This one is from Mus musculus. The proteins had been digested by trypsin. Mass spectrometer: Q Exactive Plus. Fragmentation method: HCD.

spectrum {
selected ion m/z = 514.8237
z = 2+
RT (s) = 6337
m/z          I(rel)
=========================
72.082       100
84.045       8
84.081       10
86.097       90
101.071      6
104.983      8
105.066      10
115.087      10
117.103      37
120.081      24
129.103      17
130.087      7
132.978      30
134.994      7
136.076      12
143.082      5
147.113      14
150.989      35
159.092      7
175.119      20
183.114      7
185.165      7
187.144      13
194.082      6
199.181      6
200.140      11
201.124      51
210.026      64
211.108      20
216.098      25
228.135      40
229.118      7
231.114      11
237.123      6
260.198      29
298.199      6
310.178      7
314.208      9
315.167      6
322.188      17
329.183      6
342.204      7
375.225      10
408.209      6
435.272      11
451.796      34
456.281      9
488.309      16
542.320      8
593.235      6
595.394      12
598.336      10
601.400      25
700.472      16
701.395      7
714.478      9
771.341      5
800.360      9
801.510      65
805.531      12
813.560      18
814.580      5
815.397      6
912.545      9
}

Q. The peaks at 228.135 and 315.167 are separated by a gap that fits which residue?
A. The gap amounts to 87.032; the matching residue is serine (S) at residue mass 87.032.

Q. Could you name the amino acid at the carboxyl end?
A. Lysine, written K.

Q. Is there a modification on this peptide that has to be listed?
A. No modifications to list.

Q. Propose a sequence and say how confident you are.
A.
1. VQSLILDLK (confidence 99%)

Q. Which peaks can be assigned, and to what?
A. 72.082 is immonium V, 84.045 is immonium Q-NH3, 84.081 is immonium K-NH3, 86.097 is immonium L/I, 101.071 is immonium Q, 129.103 is y1-H2O, 130.087 is y1-NH3, 147.113 is y1, 183.114 is internal-SL-H2O, 200.140 is a2, 201.124 is internal-SL, 211.108 is b2-NH3, 216.098 is internal-QS, 228.135 is b2, 229.118 is internal-LD, 260.198 is y2, 314.208 is internal-SLI, 315.167 is b3, 329.183 is internal-QSL, 342.204 is internal-ILD, 375.225 is y3, 456.281 is y8-H2O^2+, 488.309 is y4, 601.400 is y5, 714.478 is y6, 801.510 is y7, 912.545 is y8-NH3

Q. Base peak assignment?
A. m/z 72.082: immonium V, the immonium ion of valine.